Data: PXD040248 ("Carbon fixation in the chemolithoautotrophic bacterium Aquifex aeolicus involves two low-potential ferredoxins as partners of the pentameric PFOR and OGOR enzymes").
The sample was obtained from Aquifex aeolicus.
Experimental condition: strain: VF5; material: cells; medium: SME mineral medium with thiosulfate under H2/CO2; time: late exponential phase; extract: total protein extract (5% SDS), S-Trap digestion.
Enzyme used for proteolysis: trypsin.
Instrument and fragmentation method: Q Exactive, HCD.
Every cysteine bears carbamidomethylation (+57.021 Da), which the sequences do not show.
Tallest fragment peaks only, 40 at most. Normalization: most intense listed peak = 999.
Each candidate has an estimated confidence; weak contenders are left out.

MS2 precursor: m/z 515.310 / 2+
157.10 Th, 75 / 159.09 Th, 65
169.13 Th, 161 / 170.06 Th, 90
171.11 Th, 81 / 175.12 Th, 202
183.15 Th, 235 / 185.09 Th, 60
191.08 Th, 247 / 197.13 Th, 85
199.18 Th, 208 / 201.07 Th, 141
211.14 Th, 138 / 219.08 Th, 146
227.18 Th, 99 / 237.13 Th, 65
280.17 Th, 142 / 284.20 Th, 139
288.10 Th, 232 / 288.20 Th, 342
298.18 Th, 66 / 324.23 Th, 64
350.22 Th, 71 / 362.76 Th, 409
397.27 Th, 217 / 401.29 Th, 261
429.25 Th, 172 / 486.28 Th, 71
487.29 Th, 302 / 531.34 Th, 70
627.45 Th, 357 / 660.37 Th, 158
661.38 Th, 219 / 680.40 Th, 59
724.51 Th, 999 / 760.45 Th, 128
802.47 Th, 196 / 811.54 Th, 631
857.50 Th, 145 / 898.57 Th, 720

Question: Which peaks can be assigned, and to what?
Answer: y1 +R at 175.12, y2 +L at 288.20, y3 +I at 401.29, y5 +IL at 627.45, y6 +P at 724.51, y6++ at 362.76, y7 +S at 811.54, y8 +S at 898.57, b2 +MS at 219.08, y7-H2O++ at 397.27, b2-H2O at 201.07, b3-H2O at 288.10, a2 at 191.08, SP-CO internal at 157.10, PI-CO internal at 183.15, SP internal at 185.09, IL-CO internal at 199.18, PI internal at 211.14, IL internal at 227.18, SPI-H2O internal at 280.17, SPI internal at 298.18, PIL internal at 324.23

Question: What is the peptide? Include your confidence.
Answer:
1) MSSPILILR [0.99]

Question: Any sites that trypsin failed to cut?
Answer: Missed sites: 0.